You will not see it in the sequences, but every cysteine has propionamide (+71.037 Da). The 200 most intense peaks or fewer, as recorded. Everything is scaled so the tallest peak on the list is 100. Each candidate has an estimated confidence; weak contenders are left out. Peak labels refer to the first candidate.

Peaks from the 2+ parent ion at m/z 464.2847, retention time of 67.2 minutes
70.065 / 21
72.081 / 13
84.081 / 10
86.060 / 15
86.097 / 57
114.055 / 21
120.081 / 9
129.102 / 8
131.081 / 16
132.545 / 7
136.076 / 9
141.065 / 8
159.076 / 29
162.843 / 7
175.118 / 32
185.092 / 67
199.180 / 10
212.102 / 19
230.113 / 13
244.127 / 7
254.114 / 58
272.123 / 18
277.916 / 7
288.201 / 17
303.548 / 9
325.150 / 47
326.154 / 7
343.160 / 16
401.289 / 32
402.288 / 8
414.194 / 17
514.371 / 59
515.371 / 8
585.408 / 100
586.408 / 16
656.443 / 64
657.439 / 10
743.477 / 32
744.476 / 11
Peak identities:
mz,ion
175.118,y1 +R
288.201,y2 +L
401.289,y3 +I
514.371,y4 +L
585.408,y5 +A
656.443,y6 +A
743.477,y7 +S
114.055,b1 +[Acetyl]-A
185.092,b2 +A
272.123,b3 +S
343.160,b4 +A
414.194,b5 +A
254.114,b3-H2O
325.150,b4-H2O
86.060,a1
244.127,a3
131.081,internal AS-CO
141.065,internal AS-H2O
159.076,internal AS
212.102,internal ASA-H2O
230.113,internal ASA
86.097,immonium L/I
326.154,b4-H2O isotope
515.371,y4 isotope
586.408,y5 isotope
744.476,y7 isotope
Call: [Acetyl]-AASAALILR, probability 99%
Matched intensity: 86% | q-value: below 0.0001

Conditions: Taxonomy: Bos taurus. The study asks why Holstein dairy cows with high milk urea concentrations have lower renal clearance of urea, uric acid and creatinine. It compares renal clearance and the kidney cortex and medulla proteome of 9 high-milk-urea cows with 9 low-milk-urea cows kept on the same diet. Conditions of this sample: strain: German Holstein; material: kidney cortex and medulla; medium: total mixed ration, 15% crude protein. Proteins were proteolysed with trypsin. The peptides were measured on Q Exactive HF.